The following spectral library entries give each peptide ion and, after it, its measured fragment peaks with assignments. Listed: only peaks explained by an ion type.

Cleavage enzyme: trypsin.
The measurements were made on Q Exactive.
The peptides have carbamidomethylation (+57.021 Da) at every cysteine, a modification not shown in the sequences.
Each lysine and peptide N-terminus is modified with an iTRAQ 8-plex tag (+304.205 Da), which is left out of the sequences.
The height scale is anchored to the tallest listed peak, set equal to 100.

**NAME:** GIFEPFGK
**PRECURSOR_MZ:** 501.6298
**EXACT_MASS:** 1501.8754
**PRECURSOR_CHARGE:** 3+
#, m/z, Abundance [%], ion
1, 102.055, 38, Imm-E
2, 305.209, 25, whole tag
3, 362.229, 69, b1
4, 447.317, 34, a2
5, 451.313, 100, y1
6, 475.313, 89, b2
7, 508.336, 66, y2
8, 594.383, 14, a3
9, 622.378, 36, b3
10, 655.403, 34, y3
11, 723.423, 14, a4
12, 751.423, 38, b4
13, 752.447, 29, y4
Assignment confidence: secure, 99%

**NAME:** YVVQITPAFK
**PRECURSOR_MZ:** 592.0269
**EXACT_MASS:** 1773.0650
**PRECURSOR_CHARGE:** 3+
#, m/z, Abundance [%], ion
1, 101.071, 31, Imm-Q
2, 136.076, 49, Imm-Y
3, 141.102, 45, int PA-CO
4, 169.097, 30, int PA
5, 228.134, 14, int VQ
6, 305.208, 27, whole tag
7, 383.740, 19, y4++
8, 440.277, 31, a1
9, 451.313, 78, y1
10, 468.271, 85, b1
11, 567.341, 100, b2
12, 598.383, 42, y2
13, 666.409, 51, b3
14, 669.419, 24, y3
15, 766.472, 72, y4
16, 794.465, 72, b4
17, 907.544, 16, b5
Assignment confidence: secure, 99%

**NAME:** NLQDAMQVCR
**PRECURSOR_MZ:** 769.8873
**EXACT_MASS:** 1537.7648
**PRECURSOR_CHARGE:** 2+
#, m/z, Abundance [%], ion
1, 101.071, 21, Imm-Q
2, 104.053, 15, Imm-M
3, 158.093, 14, y1-NH3
4, 175.119, 62, y1
5, 242.149, 19, int LQ
6, 260.106, 13, int MQ
7, 318.123, 35, y2-NH3
8, 335.148, 12, y2
9, 391.258, 13, a1
10, 419.252, 100, b1
11, 434.217, 15, y3
12, 504.342, 17, a2
13, 532.335, 27, b2
14, 562.273, 14, y4
15, 660.391, 16, b3
16, 761.372, 25, prec-NH3++
17, 764.353, 97, y6
18, 775.422, 33, b4
19, 846.457, 23, b5
20, 879.373, 26, y7
21, 977.499, 16, b6
22, 1007.435, 29, y8
23, 1105.546, 12, b7
24, 1120.523, 36, y9
Assignment confidence: secure, 99%

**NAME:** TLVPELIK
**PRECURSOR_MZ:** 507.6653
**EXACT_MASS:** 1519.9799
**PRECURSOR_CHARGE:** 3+
#, m/z, Abundance [%], ion
1, 199.108, 40, int PE-CO
2, 227.102, 77, int PE
3, 305.208, 14, whole tag
4, 340.186, 24, int PEL
5, 406.256, 39, b1
6, 451.315, 100, y1
7, 491.347, 12, a2
8, 501.331, 21, b2-H2O
9, 519.341, 70, b2
10, 564.399, 35, y2
11, 590.414, 11, a3
12, 618.408, 60, b3
13, 677.482, 20, y3
14, 806.528, 7, y4
15, 844.511, 15, b5
16, 903.578, 7, y5
Assignment confidence: secure, 99%

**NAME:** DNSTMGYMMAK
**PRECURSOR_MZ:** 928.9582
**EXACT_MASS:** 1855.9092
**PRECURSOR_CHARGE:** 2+
#, m/z, Abundance [%], ion
1, 104.053, 41, Imm-M
2, 136.076, 42, Imm-Y
3, 305.207, 10, whole tag
4, 420.235, 100, b1
5, 451.314, 49, y1
6, 522.351, 30, y2
7, 534.276, 29, b2
8, 603.296, 8, b3-H2O
9, 621.306, 26, b3
10, 653.387, 21, y3
11, 704.348, 23, b4-H2O
12, 722.354, 27, b4
13, 784.427, 11, y4
14, 853.390, 10, b5
15, 910.413, 51, b6
16, 1004.501, 10, y6
17, 1045.481, 32, a7
18, 1073.482, 70, b7
19, 1204.513, 46, b8
20, 1335.558, 20, b9
21, 1406.579, 9, b10
Assignment confidence: secure, 99%